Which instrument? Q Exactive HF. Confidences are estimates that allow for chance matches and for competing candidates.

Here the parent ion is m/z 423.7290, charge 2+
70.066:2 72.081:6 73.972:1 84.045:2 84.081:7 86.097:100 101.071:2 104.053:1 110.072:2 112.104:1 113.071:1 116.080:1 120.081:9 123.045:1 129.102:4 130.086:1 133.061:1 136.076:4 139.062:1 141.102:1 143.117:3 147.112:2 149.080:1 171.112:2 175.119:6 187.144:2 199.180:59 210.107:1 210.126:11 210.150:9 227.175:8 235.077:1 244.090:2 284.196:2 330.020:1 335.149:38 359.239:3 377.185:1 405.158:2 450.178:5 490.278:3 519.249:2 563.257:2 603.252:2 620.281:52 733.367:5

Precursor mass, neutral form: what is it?
First m/z − 1.00728, then × 2: 845.443 Da.

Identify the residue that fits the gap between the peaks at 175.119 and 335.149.
Delta = 160.030; match: cysteine (C) with carbamidomethylation (residue mass 160.031).

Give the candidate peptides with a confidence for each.
LIGLDC(+57.02)R - confident

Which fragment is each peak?
86.097 (L/I immonium), 143.117 (internal-IG-CO), 171.112 (internal-IG), 175.119 (y1), 199.180 (a2), 227.175 (b2), 284.196 (b3), 335.149 (y2), 450.178 (y3), 563.257 (y4), 603.252 (y5-NH3), 620.281 (y5), 733.367 (y6)

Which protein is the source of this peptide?
Enolase (ENO, A0A509AQ68), residues 79 to 85.

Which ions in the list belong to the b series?
b2 and b3.

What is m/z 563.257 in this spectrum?
The peak at m/z 563.257 belongs to y4, i.e. the last 4 residues (LDCR), charge 1+.